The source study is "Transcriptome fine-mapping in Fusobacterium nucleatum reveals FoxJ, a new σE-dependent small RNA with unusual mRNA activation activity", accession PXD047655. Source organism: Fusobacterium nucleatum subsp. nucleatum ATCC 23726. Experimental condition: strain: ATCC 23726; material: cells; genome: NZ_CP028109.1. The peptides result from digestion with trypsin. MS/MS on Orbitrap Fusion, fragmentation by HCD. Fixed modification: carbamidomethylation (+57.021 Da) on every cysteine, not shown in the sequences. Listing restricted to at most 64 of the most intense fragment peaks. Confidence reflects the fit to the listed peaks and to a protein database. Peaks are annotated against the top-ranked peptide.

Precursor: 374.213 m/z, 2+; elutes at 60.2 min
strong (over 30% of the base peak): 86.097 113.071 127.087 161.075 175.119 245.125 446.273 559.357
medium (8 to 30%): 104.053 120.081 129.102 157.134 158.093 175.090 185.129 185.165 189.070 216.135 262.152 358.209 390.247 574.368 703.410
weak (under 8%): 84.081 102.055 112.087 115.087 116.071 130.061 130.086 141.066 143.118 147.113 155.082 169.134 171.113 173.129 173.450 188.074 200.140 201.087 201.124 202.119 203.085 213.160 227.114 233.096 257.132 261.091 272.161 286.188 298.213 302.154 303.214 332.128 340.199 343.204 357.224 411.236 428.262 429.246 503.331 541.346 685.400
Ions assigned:
175.119: y1+ +R
262.152: y2+ +S
446.273: y4+ +AL
559.357: y5+ +L
189.070: b2+ +GM
302.154: b3+ +L
158.093: y1-NH3+
245.125: y2-NH3+
357.224: y3-H2O+
358.209: y3-NH3+
428.262: y4-H2O+
429.246: y4-NH3+
541.346: y5-H2O+
161.075: a2+
157.134: int LA-CO
173.129: int LS-CO
185.129: int LA
201.124: int LS
272.161: int ALS
298.213: int LAL
86.097: immonium L/I
104.053: immonium M
112.087: immonium R-NH3
Suggested sequence: GMLALSR (85%)
Modified residues: none
Calculated mass: 746.4109 Da
Backbone bonds with an ion: 4 of 6
Likely interfering peptide: IVAMEALSKR, 3+, precursor 373.22. Ions: b2+ 213.160, y2+ 303.214, y3+ 390.247, y4+ 503.331, y5+ 574.368, y6+ 703.410